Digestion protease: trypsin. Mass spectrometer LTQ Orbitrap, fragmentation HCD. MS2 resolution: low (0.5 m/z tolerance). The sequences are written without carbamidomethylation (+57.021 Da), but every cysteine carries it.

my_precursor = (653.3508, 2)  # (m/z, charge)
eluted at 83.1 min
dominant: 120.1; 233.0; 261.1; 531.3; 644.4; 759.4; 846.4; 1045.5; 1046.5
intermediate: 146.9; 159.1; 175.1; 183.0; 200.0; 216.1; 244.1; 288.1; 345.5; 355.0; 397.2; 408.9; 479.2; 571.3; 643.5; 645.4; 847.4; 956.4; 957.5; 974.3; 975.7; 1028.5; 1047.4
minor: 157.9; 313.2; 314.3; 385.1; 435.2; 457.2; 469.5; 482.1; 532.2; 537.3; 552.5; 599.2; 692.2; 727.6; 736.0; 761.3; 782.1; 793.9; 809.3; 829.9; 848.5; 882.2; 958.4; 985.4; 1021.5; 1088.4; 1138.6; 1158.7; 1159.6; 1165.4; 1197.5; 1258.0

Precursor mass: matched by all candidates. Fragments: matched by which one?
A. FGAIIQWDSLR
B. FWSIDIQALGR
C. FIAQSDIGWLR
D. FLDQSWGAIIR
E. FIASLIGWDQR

Option C. Matched b and y fragment ions: 3 for A, 3 for B, 10 for C, 5 for D and 7 for E.

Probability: 99%
Matched peaks: W immonium 159.1 | y1 175.1 | a2 233.0 | b2-NH3 244.1 | b2 261.1 | y2 288.1 | y3-NH3 457.2 | y4 531.3 | y4 isotope 532.2 | y6 759.4 | y7 846.4 | y7 isotope 847.4 | y8-H2O 956.4 | y8-NH3 957.5 | y8-NH3 isotope 958.4 | y8 974.3 | y9-NH3 1028.5 | y9 1045.5 | y9 isotope 1046.5 | y10 1158.7 | y10 isotope 1159.6